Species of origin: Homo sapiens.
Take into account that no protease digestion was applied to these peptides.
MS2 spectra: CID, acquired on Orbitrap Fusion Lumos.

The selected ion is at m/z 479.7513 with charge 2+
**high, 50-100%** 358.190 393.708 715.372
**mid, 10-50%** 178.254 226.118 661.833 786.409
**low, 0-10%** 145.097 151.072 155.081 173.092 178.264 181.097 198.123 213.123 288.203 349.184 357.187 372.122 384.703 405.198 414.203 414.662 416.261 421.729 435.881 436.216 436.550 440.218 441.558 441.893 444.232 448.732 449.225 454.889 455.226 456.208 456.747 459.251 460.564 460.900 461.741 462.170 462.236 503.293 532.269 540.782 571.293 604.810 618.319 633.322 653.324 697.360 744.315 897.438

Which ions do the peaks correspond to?
288.20 y2 +RL; 416.26 y3 +Q; 503.29 y4 +S; 618.32 y5 +D; 715.37 y6 +P; 358.19 y6^2; 786.41 y7 +A; 393.71 y7^2; 444.23 y8^2 +T; 173.09 b2 +AT; 456.21 b5 +APD; 414.20 b8^2 +SQR; 697.36 y6-18; 349.18 y6-18^2; 384.70 y7-18^2; 155.08 b2-18; 226.12 b3-18; 405.20 b8-18^2; 145.10 a2

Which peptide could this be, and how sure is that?
ATAPDSQRL, probability 99%

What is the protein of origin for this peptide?
Structural maintenance of chromosomes protein 3 (SMC3, Q9UQE7), residues 148 to 156.